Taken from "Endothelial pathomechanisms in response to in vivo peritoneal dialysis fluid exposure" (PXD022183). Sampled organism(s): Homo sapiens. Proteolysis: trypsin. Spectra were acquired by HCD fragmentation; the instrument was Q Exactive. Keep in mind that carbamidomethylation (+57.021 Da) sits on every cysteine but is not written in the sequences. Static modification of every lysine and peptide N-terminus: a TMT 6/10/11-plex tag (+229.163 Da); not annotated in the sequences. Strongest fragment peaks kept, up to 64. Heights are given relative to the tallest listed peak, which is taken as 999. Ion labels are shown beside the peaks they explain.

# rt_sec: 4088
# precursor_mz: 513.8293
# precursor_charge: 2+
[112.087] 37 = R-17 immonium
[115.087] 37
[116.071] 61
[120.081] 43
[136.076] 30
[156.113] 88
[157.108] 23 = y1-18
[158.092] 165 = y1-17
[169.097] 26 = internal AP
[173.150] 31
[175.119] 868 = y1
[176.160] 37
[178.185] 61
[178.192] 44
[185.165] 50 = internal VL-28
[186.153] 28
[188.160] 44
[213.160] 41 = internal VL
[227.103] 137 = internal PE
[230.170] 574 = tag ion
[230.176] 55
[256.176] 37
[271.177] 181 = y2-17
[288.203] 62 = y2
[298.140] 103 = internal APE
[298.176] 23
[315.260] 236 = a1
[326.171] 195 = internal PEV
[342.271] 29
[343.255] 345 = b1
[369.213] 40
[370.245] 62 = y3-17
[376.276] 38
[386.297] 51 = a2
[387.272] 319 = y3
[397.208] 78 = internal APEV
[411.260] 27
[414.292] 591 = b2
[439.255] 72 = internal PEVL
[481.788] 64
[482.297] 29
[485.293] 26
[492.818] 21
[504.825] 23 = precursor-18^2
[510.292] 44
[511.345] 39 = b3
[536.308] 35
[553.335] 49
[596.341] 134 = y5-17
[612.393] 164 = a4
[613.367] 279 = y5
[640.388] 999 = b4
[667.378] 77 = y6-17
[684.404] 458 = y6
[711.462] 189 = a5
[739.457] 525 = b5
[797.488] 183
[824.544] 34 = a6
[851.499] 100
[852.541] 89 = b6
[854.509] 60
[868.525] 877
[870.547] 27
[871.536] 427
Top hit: IAPEVLR
Certainty: 0.35
Close rivals: LAPEVLR, probability 0.30; LAPEVIR, probability 0.30
Leucine and isoleucine cannot be told apart here.
Observed mass: 1025.644 Da